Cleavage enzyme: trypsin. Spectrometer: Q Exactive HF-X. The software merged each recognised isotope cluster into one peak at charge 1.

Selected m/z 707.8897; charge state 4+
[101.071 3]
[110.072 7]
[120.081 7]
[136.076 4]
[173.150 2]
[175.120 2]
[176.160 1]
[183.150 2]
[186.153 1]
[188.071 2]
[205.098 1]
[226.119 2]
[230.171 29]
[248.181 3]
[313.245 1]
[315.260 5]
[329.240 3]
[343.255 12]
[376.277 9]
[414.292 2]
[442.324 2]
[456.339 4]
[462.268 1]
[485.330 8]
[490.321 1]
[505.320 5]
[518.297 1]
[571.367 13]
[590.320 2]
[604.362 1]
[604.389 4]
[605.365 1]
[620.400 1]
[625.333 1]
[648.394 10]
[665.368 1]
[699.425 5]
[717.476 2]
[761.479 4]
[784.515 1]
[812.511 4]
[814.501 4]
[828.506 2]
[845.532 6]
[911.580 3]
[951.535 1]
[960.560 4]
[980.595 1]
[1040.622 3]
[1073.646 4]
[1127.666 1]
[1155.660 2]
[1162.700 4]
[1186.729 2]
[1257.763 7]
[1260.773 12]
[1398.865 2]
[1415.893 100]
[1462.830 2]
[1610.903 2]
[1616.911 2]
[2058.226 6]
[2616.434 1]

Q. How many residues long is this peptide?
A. A total of 18 residues.

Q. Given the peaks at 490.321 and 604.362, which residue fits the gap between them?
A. The gap comes to 114.041. The residue that fits is asparagine (N), residue mass 114.043.

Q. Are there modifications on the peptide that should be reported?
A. Yes, modified as follows: a TMT 6/10/11-plex tag on the N-terminus, carbamidomethylation on C11, a TMT 6/10/11-plex tag on K12 and a TMT 6/10/11-plex tag on K18.

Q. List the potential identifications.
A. [+229.1629]-IAAYLQSDQFC[+57.0215]K[+229.1629]MPINNK[+229.1629] [confident, 99%]

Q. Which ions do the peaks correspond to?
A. 101.071 (immonium Q) | 120.081 (immonium F) | 136.076 (immonium Y) | 230.171 (intact tag) | 315.260 (a1) | 343.255 (b1) | 376.277 (y1) | 414.292 (b2) | 485.330 (b3) | 490.321 (y2) | 604.362 (y3) | 620.400 (a4) | 648.394 (b4) | 665.368 (FC[+57.0215]K[+229.1629] internal) | 761.479 (b5) | 814.501 (y5) | 1462.830 (y8)

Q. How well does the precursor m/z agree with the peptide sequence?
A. We calculate m/z 707.8906, so the error is -1.3 ppm.